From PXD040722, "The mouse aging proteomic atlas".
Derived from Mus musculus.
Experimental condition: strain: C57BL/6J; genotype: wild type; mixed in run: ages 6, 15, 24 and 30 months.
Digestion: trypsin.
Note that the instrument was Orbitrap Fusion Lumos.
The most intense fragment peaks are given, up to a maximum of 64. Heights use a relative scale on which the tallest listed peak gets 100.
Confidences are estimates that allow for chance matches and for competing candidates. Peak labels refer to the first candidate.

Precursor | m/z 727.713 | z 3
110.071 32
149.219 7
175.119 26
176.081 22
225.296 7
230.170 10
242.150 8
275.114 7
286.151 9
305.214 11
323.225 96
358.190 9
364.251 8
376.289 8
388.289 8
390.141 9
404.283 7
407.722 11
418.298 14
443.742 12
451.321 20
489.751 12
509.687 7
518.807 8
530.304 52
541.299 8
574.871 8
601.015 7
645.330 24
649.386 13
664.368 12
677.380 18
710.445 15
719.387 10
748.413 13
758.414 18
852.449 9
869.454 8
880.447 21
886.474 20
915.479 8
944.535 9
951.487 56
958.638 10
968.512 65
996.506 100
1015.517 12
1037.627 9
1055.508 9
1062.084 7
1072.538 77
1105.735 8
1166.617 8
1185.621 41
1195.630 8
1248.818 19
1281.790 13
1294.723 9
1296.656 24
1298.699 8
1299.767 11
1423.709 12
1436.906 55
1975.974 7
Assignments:
110.071  imm H
175.119  y1+
242.150  internal QI
286.151  y2-NH3+
305.214  cleaved tag
358.190  b4++
407.722  b5++
443.742  y7++
489.751  b7-H2O++
530.304  y4+
645.330  y5+
758.414  y6+
869.454  y7-NH3+
886.474  y7+
968.512  a7+
996.506  b7+
1015.517  y8+
1055.508  y9-NH3+
1072.538  y9+
1166.617  b9+
1185.621  y10+
1296.656  y11+
1423.709  b11+
Match: (tmtpro)-HADSVAE(-h2o)LGEQIDNLQR
Probability correct: 90%
Other candidates: n/a
Mods: a TMTpro tag on the N-terminus and dehydration on E7
Formula: C86[13C]7H150N26[15N]2O32
Calculated mass: 2180.1146 Da
Share of listed intensity explained: 50%
Bond coverage: 11 of 16
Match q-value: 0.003
Measured neutral mass: 2180.117 Da
Order not fixed by the main ion series: H1-S4, N14-Q16